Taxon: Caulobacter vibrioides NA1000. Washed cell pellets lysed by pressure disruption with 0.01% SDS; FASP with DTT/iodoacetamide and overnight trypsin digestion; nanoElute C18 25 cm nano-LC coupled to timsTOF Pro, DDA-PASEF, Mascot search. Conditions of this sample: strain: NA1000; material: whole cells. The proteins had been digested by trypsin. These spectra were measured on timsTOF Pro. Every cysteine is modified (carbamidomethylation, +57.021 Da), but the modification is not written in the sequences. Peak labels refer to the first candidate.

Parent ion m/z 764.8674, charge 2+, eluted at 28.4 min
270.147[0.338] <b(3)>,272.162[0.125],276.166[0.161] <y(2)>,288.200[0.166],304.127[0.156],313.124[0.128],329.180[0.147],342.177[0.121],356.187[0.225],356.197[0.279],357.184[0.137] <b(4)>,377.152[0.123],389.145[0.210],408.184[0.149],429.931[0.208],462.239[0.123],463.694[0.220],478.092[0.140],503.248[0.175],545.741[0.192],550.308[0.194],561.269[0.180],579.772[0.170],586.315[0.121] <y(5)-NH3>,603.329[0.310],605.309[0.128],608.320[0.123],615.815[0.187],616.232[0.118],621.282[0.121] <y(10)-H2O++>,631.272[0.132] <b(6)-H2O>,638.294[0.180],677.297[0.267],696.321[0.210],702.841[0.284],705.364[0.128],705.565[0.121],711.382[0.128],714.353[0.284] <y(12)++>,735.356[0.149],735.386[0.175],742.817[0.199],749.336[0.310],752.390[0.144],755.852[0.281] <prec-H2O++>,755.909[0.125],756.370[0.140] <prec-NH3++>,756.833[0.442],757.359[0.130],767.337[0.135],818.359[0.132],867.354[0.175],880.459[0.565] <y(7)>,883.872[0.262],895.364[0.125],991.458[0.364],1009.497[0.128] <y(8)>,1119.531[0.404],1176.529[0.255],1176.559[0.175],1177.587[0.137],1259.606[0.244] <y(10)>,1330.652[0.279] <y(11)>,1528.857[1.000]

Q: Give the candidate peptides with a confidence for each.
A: TPASYEYNVEVTR, probability 99%

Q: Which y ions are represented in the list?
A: y2, y7, y8, y10, y11 and y12.

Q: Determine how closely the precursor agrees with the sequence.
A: By calculation the m/z is 764.8675, which means an error of -0.2 ppm.

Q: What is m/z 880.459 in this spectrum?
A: m/z: 880.459 | Ion: y(7) | Description: the last 7 residues (YNVEVTR), charge 1+

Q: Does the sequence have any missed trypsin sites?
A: No.